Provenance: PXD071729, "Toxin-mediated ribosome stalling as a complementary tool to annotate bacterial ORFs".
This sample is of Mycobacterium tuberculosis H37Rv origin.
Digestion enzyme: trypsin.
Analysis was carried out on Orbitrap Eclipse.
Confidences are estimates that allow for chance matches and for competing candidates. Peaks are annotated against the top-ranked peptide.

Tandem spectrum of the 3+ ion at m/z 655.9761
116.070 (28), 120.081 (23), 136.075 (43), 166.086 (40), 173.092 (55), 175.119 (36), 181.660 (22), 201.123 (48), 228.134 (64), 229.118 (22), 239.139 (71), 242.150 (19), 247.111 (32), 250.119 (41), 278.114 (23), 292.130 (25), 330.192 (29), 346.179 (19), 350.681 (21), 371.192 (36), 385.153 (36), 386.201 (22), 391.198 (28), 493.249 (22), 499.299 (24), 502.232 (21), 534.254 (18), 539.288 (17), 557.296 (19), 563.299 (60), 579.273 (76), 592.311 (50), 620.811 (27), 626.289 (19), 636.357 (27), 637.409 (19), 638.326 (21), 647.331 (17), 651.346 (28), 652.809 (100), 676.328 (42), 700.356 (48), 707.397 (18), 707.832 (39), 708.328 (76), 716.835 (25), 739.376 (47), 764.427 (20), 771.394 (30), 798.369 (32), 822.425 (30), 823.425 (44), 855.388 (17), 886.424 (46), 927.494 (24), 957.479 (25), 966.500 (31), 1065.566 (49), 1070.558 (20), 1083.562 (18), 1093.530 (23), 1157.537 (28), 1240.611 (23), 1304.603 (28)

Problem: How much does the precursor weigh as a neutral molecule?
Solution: Result 1964.906 Da; calc: (m/z − 1.00728) × 3.

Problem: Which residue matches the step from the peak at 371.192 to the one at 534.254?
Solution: The gap amounts to 163.062; the matching residue is tyrosine (Y) at residue mass 163.063.

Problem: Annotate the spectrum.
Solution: y1 +R at 175.119; y5 at 563.299; y6 +H at 700.356; y6²⁺ at 350.681; y7 +A at 771.394; y7²⁺ at 386.201; y8 +D at 886.424; y9²⁺ +V at 493.249; y11 +GD at 1157.537; y11²⁺ at 579.273; y12 +F at 1304.603; y12²⁺ at 652.809; y13²⁺ +Q at 716.835; y14²⁺ +Y at 798.369; y15²⁺ +N at 855.388; b3 +[Acetyl]-TIN at 371.192; b4 +Y at 534.254; y5-CH4SO at 499.299; y6-CH4SO at 636.357; y7-CH4SO at 707.397; y8-CH4SO at 822.425; y12-CH4SO at 1240.611; y12-CH4SO²⁺ at 620.811; y13-H2O²⁺ at 707.832; y13-NH3²⁺ at 708.328; b2-H2O at 239.139; a1 at 116.070; internal IN at 228.134; internal NY-CO at 250.119; internal NY at 278.114; internal YQ at 292.130; internal INY at 391.198; imm. F at 120.081; imm. Y at 136.075

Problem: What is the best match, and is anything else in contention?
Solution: [Acetyl]-TINYQFGDVDAHGAM[Oxidation]IR
Est. probability: 0.99
Likely interfering peptide: VM[Oxidation]VNIIEQAAAH, 2+, precursor 656.34. Ions: b2 at 247.111; b3 at 346.179; y6 at 626.289; y7 at 739.376; y9 at 966.500; y10 at 1065.566